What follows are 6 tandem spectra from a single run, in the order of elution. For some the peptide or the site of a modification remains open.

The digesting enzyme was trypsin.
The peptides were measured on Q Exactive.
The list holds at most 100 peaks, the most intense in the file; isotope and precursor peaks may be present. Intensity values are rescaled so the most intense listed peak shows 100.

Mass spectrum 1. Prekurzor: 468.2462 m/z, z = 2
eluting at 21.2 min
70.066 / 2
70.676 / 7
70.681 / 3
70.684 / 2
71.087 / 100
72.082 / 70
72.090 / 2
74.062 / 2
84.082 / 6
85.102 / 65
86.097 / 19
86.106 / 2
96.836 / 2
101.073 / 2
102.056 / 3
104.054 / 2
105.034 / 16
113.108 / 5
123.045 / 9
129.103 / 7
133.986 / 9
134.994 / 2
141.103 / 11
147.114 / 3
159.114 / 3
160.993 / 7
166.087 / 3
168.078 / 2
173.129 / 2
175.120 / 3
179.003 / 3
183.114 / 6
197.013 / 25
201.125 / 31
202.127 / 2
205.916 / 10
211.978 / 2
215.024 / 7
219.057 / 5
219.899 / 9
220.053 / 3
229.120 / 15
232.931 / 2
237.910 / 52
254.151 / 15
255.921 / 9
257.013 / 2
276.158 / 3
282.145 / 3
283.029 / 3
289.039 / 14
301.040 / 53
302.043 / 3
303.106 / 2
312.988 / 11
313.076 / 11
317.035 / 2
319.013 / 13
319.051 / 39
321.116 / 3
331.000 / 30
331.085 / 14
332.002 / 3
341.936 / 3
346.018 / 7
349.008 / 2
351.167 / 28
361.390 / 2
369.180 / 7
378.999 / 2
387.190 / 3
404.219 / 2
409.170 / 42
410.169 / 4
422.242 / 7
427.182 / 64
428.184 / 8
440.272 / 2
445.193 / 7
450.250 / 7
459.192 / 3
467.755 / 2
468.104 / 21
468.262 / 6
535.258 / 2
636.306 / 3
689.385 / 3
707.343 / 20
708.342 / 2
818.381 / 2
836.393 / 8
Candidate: no peptide assigned

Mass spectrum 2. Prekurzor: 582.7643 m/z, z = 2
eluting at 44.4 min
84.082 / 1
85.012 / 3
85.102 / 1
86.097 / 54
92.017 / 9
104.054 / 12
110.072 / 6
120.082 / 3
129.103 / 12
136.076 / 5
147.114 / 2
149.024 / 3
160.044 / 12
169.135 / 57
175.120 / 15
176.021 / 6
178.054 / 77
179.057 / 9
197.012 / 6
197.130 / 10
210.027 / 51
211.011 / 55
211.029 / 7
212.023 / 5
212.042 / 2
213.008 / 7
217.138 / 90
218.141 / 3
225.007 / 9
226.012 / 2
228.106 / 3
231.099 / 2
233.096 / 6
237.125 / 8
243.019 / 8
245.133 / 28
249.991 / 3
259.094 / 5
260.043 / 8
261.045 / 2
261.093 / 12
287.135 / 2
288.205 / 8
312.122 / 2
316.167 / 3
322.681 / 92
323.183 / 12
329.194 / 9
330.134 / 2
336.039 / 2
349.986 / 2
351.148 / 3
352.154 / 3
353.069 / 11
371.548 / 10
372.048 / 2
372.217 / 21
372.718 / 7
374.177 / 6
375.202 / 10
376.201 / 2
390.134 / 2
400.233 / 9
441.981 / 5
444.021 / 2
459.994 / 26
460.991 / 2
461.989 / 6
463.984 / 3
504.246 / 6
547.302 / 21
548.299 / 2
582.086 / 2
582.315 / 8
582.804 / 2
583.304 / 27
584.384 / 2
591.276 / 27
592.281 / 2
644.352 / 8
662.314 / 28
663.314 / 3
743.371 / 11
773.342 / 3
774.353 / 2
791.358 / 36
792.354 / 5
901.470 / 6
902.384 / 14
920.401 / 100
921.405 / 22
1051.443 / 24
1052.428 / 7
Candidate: unidentified

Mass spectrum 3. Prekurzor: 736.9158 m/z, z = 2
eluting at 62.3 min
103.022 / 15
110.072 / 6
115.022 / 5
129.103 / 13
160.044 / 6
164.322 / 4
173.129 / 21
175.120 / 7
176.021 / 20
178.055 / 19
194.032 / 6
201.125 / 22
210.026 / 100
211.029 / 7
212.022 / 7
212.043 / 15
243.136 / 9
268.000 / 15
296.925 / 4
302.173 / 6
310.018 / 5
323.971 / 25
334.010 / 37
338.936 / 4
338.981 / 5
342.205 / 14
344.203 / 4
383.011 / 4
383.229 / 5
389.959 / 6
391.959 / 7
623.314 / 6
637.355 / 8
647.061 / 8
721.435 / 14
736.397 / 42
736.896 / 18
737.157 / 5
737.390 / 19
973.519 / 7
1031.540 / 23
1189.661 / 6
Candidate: TVTVVDHPLVQHK [fairly high, 85%]
Calculated mass: 1471.8147 Da | Bonds covered: 5 of 12 | Order taken from the database: T1-V2, D6-H7, P8-Q11, H12-K13
Explained peaks: imm. H = 110.072; y1-H2O = 129.103; a2 = 173.129; b2 = 201.125; b3 = 302.173; b4-H2O = 383.229; y6 = 721.435; y8 = 973.519; b11 = 1189.661

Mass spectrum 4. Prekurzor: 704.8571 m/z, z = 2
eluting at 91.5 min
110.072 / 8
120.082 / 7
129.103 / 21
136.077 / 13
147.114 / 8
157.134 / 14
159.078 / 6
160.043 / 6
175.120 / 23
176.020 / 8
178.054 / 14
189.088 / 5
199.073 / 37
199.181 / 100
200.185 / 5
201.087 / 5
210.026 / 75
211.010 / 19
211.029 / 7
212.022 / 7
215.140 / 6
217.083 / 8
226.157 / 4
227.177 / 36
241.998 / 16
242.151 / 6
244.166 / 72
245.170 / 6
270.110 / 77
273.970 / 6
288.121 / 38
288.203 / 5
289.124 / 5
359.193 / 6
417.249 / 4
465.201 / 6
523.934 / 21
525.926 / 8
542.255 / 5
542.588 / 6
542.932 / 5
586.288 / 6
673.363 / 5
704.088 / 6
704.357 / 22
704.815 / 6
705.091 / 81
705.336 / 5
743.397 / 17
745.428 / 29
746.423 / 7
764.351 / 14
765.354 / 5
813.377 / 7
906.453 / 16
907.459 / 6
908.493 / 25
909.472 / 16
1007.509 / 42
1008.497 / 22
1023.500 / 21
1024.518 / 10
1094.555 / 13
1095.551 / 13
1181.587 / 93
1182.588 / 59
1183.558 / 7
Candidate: not identified

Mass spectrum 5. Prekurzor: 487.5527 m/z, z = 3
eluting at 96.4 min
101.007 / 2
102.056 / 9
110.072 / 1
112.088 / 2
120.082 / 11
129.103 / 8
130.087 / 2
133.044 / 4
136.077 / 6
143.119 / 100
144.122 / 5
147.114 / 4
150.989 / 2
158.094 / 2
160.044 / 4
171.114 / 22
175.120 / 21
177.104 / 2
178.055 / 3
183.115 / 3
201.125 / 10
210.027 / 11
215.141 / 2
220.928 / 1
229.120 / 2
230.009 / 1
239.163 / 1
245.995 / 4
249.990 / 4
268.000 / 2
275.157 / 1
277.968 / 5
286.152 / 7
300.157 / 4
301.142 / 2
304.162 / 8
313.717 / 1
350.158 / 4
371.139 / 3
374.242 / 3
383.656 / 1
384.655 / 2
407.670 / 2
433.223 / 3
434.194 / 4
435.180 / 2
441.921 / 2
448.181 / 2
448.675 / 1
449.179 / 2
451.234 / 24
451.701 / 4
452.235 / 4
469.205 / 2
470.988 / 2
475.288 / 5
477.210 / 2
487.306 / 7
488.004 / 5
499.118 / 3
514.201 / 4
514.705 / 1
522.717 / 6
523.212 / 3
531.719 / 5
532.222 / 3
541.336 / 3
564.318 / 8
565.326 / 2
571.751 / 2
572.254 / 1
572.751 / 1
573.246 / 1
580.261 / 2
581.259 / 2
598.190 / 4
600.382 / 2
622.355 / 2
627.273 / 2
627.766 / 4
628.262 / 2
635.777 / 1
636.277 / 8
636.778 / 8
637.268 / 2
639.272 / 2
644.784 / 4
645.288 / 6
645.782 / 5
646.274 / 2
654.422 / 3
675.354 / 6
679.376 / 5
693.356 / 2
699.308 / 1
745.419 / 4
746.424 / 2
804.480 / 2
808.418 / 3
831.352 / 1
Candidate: no peptide assigned
Part of the spectrum fits: LKEIGLEGFTGAVK, 3+, precursor 487.95. Ions: y1 = 147.114; y4 = 374.242; y5 = 475.288; b5 = 541.336; y6 = 622.355; b6 = 654.422; y7 = 679.376; y8 = 808.418

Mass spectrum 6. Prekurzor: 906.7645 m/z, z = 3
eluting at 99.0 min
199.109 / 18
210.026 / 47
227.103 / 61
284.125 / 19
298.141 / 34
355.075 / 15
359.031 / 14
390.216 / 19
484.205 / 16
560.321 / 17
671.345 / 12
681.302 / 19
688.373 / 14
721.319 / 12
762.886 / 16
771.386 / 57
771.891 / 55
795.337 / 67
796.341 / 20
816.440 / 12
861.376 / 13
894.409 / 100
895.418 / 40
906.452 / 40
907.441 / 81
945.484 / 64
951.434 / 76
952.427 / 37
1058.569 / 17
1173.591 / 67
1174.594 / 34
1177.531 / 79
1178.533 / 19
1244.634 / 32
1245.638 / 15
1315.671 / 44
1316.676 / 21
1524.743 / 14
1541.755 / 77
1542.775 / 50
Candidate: none found